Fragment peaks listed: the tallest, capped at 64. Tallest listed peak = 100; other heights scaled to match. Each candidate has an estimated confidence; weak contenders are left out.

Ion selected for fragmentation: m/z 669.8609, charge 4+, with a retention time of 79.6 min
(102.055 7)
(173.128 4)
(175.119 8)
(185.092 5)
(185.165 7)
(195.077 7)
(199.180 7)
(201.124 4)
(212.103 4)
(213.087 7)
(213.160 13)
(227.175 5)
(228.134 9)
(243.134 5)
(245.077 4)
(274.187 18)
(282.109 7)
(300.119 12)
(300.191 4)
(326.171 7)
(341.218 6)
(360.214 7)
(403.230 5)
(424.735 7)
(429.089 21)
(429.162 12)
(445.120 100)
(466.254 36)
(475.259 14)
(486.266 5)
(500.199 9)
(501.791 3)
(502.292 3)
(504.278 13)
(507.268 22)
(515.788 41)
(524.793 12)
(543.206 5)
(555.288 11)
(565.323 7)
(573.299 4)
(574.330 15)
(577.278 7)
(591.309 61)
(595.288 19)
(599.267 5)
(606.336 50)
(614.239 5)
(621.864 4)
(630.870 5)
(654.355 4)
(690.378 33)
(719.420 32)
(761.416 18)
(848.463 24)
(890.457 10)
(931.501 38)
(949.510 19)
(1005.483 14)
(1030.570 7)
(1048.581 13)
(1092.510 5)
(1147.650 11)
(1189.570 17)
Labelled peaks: y5 at 591.31, b3 at 606.34, b6-H2O at 931.50, y6 at 690.38, b4 at 719.42, b5 at 848.46, b2 at 507.27, y11^2 at 595.29, b6 at 949.51, y7 at 761.42, y2 at 274.19, y11 at 1189.57, y9 at 1005.48, VL internal at 213.16, b7 at 1048.58, y4 at 504.28, PSD internal at 300.12, PSDE internal at 429.16, b8 at 1147.65, y8 at 890.46, IN internal at 228.13, PSDEA internal at 500.20, y1 at 175.12, LI-CO internal at 199.18, VL-CO internal at 185.17, imm. E at 102.06, b7-H2O at 1030.57, PSD-H2O internal at 282.11, LIN internal at 341.22, y3 at 403.23, LI internal at 227.18, y10 at 1092.51, y4-H2O at 486.27, LE internal at 243.13, PSDEAV internal at 599.27, PS internal at 185.09, TV-CO internal at 173.13, NP internal at 212.10, TV internal at 201.12, y5-H2O at 573.30, DE internal at 245.08, TVV internal at 300.19
Ranked matches:
1. [iTRAQ8plex]-SDVLETVVLINPSDEAVSTEVR (99%)
Mods: an iTRAQ 8-plex tag on the N-terminus; Molecular formula: C108[13C]7H194N29[15N]O42; Precursor mass error: -1.0 ppm; Intensity explained: 64%; Bond coverage: 18 of 21; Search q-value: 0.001; Neutral mass: 2675.414 Da; Order taken from the database: S1-D2, L9-N11

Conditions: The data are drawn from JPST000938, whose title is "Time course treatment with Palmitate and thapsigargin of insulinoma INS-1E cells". Taxonomy: Rattus rattus. Peptides were generated by digestion with trypsin. Which instrument and fragmentation? LTQ Orbitrap Velos and HCD.